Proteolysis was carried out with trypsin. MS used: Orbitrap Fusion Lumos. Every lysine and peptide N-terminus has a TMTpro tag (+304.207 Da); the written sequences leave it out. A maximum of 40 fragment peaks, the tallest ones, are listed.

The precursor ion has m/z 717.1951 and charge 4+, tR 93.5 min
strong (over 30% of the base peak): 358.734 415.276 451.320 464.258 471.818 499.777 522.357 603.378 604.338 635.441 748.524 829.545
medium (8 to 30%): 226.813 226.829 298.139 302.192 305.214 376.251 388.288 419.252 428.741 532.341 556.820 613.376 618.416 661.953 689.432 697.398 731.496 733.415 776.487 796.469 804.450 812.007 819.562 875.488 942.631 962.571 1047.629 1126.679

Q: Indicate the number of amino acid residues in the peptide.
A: Residue count: 19.

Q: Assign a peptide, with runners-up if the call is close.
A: NLALLLDSVANDKAALIAK [very high]

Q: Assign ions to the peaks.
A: y1 = 451.320 | y2 = 522.357 | y3 = 635.441 | y4 = 748.524 | y5 = 819.562 | y7(2+) = 661.953 | y9(2+) = 776.487 | y10(2+) = 812.007 | y13(2+) = 962.571 | b2 = 532.341 | b3 = 603.378 | b5 = 829.545 | b6 = 942.631 | y3-NH3 = 618.416 | y4-NH3 = 731.496 | b8-H2O = 1126.679 | int(ANDK) = 733.415 | tag ion = 305.214

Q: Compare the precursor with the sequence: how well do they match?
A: The calculated m/z equals 717.1953; accordingly, the error equals -0.3 ppm.

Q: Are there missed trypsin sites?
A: 1, C-terminal to K13.